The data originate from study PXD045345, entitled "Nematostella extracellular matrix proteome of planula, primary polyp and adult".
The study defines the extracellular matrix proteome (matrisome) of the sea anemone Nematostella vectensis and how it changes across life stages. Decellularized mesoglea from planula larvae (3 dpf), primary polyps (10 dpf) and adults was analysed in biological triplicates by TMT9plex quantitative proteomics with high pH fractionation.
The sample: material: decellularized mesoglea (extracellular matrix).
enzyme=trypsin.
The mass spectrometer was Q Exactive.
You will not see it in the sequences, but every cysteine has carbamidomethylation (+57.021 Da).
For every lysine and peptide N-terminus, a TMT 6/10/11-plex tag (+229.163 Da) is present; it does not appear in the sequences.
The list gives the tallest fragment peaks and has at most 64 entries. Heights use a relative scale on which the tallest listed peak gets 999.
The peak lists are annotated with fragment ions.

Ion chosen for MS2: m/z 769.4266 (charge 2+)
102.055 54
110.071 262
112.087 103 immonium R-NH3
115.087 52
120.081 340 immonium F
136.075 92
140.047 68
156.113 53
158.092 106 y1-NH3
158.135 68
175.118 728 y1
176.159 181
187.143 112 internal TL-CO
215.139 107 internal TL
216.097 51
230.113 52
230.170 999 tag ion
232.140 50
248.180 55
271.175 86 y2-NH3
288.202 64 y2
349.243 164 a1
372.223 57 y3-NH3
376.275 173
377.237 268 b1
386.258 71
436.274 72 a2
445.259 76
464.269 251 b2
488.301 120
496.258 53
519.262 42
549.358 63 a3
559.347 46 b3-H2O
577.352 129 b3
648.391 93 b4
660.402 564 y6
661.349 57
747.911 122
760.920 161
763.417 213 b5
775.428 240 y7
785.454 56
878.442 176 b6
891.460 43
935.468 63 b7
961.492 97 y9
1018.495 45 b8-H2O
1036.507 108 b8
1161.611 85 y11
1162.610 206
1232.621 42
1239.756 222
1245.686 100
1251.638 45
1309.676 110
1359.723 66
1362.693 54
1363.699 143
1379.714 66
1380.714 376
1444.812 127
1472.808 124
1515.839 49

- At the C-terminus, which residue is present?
  Arginine, symbol R.

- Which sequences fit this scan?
  - FSIADDGTLTIR [99%]

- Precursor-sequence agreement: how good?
  From the calculated m/z, 769.4248, an error of +2.3 ppm follows.

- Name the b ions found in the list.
  b1, b2, b3, b4, b5, b6, b7 and b8.